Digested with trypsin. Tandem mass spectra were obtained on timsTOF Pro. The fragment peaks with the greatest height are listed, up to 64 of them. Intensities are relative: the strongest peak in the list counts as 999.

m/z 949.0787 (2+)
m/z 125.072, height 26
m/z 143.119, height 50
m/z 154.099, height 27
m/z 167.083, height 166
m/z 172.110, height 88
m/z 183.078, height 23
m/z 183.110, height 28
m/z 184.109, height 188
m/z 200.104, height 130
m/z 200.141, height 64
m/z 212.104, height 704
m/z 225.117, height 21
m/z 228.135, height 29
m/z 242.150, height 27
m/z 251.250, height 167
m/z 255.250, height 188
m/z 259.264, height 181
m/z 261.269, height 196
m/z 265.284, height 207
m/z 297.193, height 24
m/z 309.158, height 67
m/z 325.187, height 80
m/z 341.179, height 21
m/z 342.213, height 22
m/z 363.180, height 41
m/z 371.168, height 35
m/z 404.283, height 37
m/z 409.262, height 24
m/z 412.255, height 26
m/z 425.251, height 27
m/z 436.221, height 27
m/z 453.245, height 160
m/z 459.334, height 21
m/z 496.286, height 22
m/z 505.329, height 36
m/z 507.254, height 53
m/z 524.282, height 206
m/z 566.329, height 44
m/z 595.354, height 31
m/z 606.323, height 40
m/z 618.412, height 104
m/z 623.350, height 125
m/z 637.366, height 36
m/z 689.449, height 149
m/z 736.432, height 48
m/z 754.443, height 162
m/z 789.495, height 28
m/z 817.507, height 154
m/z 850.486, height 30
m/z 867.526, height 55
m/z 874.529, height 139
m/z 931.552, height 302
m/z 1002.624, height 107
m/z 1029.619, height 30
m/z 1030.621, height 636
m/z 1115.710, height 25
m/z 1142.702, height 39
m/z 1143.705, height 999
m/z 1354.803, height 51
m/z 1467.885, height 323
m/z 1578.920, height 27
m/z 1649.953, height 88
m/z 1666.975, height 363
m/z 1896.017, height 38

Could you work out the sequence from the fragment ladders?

The neutral mass is 1896.143 Da for the 2+ precursor at m/z 949.0787.

b series, read from the N-terminus, starting from a proton (1.007):
b1 404.283: +403.276 = V with the terminal +304.21
b2 505.329: +101.046 = T
b3 618.412: +113.083 = L/I
b4 689.449: +71.037 = A
b5 817.507: +128.058 = Q
b6 874.529: +57.022 = G
b7 931.552: +57.023 = G
b8 1030.621: +99.069 = V
b9 1143.705: +113.084 = L/I
b11 1354.803: +211.098 = possibly N + P (order not shown)
b12 1467.885: +113.082 = L/I
b14 1666.975: +199.090 = possibly A + Q (order not shown)
From the final b ion to the whole peptide (MH+ minus water): 212.16 = possibly L/I + V (order not shown)

Sequence with mass gaps: [+304.2071]-VTLAQGGVL[gap 211.098]L[gap 199.090][gap 212.16]. L stands for leucine or isoleucine, which have the same mass.

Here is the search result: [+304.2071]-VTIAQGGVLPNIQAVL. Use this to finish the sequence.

Gap 211.098 -> PN (211.096)
Gap 199.090 -> QA (199.096)
Gap 212.16 -> VL (212.152)
Its calculated mass is 1896.137 Da, and the precursor gives 1896.143.

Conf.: 99%
Annotation:
y_7 754.443
y_8 867.526
b_1 404.283
b_2 505.329
b_3 618.412
b_4 689.449
b_5 817.507
b_6 874.529
b_7 931.552
b_8 1030.621
b_9 1143.705
b_11 1354.803
b_12 1467.885
b_14 1666.975
y_4-H2O 412.255
b_13-NH3 1578.920
b_14-NH3 1649.953
a_8 1002.624
a_9 1115.710
PN-CO internal 184.109
AQ internal 200.104
PN internal 212.104
NI internal 228.135
IQ internal 242.150
LPN internal 325.187
PNIQ internal 453.245
PNIQA internal 524.282
PNIQAV internal 623.350